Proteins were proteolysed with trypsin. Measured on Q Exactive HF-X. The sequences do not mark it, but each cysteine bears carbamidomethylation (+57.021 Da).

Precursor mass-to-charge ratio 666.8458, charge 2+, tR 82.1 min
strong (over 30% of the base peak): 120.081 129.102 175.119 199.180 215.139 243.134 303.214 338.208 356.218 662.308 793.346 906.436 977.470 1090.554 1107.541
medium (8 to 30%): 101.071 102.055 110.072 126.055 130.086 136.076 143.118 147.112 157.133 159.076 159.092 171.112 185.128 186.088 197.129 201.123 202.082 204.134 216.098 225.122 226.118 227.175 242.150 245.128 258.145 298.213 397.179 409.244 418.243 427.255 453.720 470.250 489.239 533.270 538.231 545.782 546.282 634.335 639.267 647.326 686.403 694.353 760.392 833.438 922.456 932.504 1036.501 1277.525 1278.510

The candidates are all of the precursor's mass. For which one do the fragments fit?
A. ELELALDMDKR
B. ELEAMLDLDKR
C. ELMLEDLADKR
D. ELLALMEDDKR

D = ELLALMEDDKR.

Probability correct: 0.99
Ion assignments:
175.119,y1 +R
303.214,y2 +K
418.243,y3 +D
533.270,y4 +D
662.308,y5 +E
793.346,y6 +M
397.179,y6 2+
906.436,y7 +L
453.720,y7 2+
977.470,y8 +A
489.239,y8 2+
1090.554,y9 +L
545.782,y9 2+
243.134,b2 +EL
356.218,b3 +L
427.255,b4 +A
225.122,b2-H2O
338.208,b3-H2O
409.244,b4-H2O
102.055,a1
215.139,a2
157.133,int LA-CO
185.128,int LA
199.180,int LL-CO
227.175,int LL
298.213,int LLA
546.282,y9 2+ isotope